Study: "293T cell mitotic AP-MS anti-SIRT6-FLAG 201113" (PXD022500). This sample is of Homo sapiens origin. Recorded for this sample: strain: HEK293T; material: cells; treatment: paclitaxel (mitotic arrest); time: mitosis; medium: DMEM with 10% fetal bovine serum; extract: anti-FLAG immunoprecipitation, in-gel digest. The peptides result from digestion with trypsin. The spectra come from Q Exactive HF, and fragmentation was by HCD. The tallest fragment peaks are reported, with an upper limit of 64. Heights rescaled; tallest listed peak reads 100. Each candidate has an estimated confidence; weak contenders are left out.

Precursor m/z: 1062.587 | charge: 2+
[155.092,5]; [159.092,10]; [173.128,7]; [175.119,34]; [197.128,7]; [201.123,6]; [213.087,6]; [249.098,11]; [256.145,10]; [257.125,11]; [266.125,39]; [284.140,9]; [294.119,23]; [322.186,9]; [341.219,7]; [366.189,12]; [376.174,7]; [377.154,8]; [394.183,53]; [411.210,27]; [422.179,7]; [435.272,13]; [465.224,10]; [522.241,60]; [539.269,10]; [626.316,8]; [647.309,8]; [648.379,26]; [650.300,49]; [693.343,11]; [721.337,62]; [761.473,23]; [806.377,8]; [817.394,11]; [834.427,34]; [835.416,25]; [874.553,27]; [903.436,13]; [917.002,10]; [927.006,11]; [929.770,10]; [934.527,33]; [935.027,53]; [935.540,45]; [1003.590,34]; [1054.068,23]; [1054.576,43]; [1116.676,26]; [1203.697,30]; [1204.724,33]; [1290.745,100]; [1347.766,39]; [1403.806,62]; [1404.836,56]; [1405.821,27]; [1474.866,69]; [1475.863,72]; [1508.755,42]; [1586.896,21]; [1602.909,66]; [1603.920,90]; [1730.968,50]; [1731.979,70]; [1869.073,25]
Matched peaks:
* 1290.745 = y11
* 1603.920 = y14 M+1
* 1475.863 = y13 M+1
* 1731.979 = y15 M+1
* 1474.866 = y13
* 1602.909 = y14
* 1403.806 = y12
* 721.337 = b6
* 522.241 = b4
* 935.027 = y16++ M+1
* 394.183 = b3
* 1730.968 = y15
* 650.300 = b5
* 1054.576 = p-NH3++ M+1
* 266.125 = QH internal
* 1003.590 = y8
* 834.427 = b7
* 175.119 = y1
* 934.527 = y16++
* 1203.697 = y10
* 874.553 = y7
* 1116.676 = y9
* 648.379 = y5
* 761.473 = y6
* 1054.068 = p-NH3++
* 903.436 = b8-H2O
* 435.272 = y3
* 366.189 = a3
* 693.343 = a6
* 817.394 = b7-NH3
* 257.125 = b2
* 322.186 = y2
* 377.154 = b3-NH3
* 173.128 = LS-CO internal
* 341.219 = LLN internal
* 376.174 = b3-H2O
* 201.123 = LS internal
Proposed peptide: (+57.02)-AQHQQALSSLELLNVLFR (75%); another sequence or form (25%)